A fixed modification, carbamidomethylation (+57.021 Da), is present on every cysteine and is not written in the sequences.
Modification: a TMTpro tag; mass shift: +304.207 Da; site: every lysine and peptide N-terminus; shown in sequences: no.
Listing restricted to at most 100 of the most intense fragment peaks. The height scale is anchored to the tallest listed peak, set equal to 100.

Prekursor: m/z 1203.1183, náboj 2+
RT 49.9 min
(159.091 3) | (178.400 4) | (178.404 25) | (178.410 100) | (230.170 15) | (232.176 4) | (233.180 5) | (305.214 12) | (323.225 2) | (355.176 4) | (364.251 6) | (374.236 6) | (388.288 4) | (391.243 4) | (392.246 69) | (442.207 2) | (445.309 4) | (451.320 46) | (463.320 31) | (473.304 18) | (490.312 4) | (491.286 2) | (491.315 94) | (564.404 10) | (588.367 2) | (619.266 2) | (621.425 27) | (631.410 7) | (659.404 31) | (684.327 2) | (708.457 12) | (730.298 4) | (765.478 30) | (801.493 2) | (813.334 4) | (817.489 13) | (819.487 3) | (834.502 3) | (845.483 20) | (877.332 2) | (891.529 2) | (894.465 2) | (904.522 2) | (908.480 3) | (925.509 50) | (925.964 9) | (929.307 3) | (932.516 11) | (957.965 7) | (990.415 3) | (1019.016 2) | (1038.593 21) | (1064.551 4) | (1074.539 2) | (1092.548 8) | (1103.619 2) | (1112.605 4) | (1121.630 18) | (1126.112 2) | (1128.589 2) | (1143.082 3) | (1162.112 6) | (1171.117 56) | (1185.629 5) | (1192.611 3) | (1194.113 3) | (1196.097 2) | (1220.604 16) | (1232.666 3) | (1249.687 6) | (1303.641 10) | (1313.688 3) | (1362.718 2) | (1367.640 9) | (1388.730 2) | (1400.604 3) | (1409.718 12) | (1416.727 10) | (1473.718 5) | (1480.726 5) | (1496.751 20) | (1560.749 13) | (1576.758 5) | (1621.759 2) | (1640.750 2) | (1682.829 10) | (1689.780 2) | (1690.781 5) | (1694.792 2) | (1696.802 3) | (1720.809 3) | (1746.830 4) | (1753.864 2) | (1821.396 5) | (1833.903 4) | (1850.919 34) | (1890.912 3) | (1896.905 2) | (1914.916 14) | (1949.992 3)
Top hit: SVPAWSCQM(+15.99)ICGSGLK (secure, 99%)
Theoretical neutral mass: 2404.2198 Da | Explained intensity: 76% | Bond coverage: 15 of 15 | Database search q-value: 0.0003 | Source protein: Acetyl-CoA acetyltransferase, cytosolic (ACAT2, Q9BWD1) | Location: 82-97 | Precursor neutral mass: 2404.222 Da | Termini: one end was not made by the enzyme | Residues whose order the peaks leave open: none
Matched peaks: [(491.315, "b2+"), (392.246, "b1+"), (1171.117, "prec-CH4SO++"), (925.509, "y6+"), (451.320, "y1+"), (1850.919, "y14-CH4SO+"), (659.404, "b4+"), (463.320, "a2+"), (765.478, "y5+"), (621.425, "y3+"), (1038.593, "y7+"), (1496.751, "y11-CH4SO+"), (845.483, "b5+"), (1121.630, "y8-CH4SO+"), (473.304, "b2-H2O+"), (1220.604, "b8+"), (1914.916, "y14+"), (1560.749, "y11+"), (817.489, "a5+"), (708.457, "y4+"), (1409.718, "y10-CH4SO+"), (305.214, "intact tag"), (932.516, "b6+"), (1303.641, "b9-CH4SO+"), (564.404, "y2+"), (1416.727, "b10-CH4SO+"), (1682.829, "y12-CH4SO+"), (1367.640, "b9+"), (925.964, "y14-CH4SO++"), (1092.548, "b7+"), (631.410, "a4+"), (957.965, "y14++"), (364.251, "a1+"), (1249.687, "y9-CH4SO+"), (1473.718, "y10+"), (1576.758, "b11-CH4SO+"), (1480.726, "b10+"), (1185.629, "y8+"), (1746.830, "y12+"), (355.176, "int. PAW"), (1064.551, "a7+"), (730.298, "int. PAWSCQ"), (1313.688, "y9+"), (1949.992, "y15-CH4SO+"), (1194.113, "prec-H2O++"), (1890.912, "b15-CH4SO+"), (908.480, "y6-NH3+"), (1192.611, "a8+"), (1720.809, "b13-CH4SO+"), (159.091, "immonium W"), (588.367, "b3+"), (1074.539, "b7-H2O+"), (1640.750, "b11+"), (1753.864, "y13-CH4SO+"), (442.207, "int. PAWS"), (1896.905, "y14-H2O+"), (904.522, "a6+")]

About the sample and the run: Origin (species): Homo sapiens. Peptides were produced with trypsin as the protease. Recorded with HCD fragmentation (instrument: Orbitrap Fusion Lumos).